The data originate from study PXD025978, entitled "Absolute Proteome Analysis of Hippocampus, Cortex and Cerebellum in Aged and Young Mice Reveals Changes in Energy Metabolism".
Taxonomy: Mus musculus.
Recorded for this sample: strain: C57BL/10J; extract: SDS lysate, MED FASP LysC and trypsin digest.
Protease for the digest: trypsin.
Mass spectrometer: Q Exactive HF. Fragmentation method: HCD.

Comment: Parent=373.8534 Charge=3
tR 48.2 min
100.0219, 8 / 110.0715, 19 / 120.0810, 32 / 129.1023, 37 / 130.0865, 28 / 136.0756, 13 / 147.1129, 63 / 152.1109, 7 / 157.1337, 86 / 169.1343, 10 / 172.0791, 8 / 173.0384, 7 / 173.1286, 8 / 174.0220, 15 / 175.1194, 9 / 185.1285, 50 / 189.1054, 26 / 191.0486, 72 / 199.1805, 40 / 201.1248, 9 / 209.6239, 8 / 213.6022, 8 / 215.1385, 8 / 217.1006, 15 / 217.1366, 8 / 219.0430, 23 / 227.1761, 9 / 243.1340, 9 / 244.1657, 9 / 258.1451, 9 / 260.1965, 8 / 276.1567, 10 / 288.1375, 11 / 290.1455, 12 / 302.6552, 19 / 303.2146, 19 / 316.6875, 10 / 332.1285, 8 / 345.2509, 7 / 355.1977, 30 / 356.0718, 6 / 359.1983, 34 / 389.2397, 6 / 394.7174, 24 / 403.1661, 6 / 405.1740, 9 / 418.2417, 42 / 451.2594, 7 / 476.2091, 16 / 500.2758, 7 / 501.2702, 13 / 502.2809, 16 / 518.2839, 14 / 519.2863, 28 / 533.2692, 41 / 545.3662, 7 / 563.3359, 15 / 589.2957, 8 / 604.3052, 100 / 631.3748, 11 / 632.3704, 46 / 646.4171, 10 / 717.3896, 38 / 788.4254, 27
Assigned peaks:
147.1129 y1
303.2146 y2
152.1109 y2²⁺
418.2417 y3
209.6239 y3²⁺
533.2692 y4
604.3052 y5
302.6552 y5²⁺
717.3896 y6
359.1983 y6²⁺
788.4254 y7
394.7174 y7²⁺
451.2594 y8²⁺
219.0430 b2
332.1285 b3
403.1661 b4
129.1023 y1-H2O
130.0865 y1-NH3
191.0486 a2
157.1337 int LA-CO
185.1285 int LA
189.1054 int CL-CO
217.1006 int CL
288.1375 int CLA
Possible sequences:
1. N(deam)CLALADDRK | 98%
PTMs: deamidation on N1 | Theoretical neutral mass: 1118.5390 Da | Precursor mass error: -0.6 ppm | Taxon: Mus musculus